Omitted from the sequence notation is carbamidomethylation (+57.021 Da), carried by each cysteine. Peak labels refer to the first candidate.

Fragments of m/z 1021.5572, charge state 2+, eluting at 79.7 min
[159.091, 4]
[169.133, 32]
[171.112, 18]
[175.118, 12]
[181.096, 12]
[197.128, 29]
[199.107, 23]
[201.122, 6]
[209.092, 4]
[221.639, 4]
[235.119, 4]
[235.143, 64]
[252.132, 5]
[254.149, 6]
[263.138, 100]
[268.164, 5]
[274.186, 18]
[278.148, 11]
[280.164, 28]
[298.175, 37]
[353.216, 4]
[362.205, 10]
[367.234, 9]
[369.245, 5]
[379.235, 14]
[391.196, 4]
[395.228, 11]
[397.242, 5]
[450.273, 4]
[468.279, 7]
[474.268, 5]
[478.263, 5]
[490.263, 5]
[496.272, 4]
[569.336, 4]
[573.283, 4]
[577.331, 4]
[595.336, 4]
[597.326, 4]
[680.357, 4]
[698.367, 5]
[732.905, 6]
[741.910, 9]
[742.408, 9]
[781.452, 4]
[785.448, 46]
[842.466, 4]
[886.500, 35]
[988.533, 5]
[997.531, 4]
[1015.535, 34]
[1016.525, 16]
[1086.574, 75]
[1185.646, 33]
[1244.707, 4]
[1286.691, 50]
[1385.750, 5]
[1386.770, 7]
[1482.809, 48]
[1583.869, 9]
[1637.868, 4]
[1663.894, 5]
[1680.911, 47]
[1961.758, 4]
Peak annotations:
175.12  y1 +R
274.19  y2 +V
474.27  y4 +AE
785.45  y7 +PTL
886.50  y8 +T
1015.54  y9 +E
1086.57  y10 +A
1185.65  y11 +V
1286.69  y12 +T
1385.75  y13 +V
1482.81  y14 +P
741.91  y14 2+
1583.87  y15 +T
1680.91  y16 +P
263.14  b2 +VY
362.21  b3 +V
569.34  y5-H2O
997.53  y9-H2O
732.91  y14-H2O 2+
1663.89  y16-NH3
235.14  a2
169.13  int. VP-CO
171.11  int. VA
181.10  int. PT-H2O
197.13  int. VP
199.11  int. PT
201.12  int. VT
280.16  int. VPT-H2O
298.18  int. VPT
395.23  int. VPTP
397.24  int. PVTV
468.28  int. PVTVA
496.27  int. PTPVT
742.41  y14 2+ M+1
First choice: VYVPTPVTVAETPTLAEVR
P(correct): 99%
Theoretical neutral mass: 2041.1096 Da | Precursor error: -4.8 ppm | Backbone bonds with an ion: 14 of 18 | Species: Nitrospira moscoviensis

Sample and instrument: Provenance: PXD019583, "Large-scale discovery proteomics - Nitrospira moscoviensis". The sample was prepared from Nitrospira moscoviensis. The sample: run type: fraction series; strain: M-1; genome: NZ_CP011801.1; material: cells; medium: NOB mineral salts medium with nitrite; setting: membrane bioreactor, steady state; extract: soluble protein fraction, high pH reversed-phase fractionated; fraction: high pH fraction 6. Digestion of the proteins employed trypsin. Measurements were performed with Q Exactive as the instrument.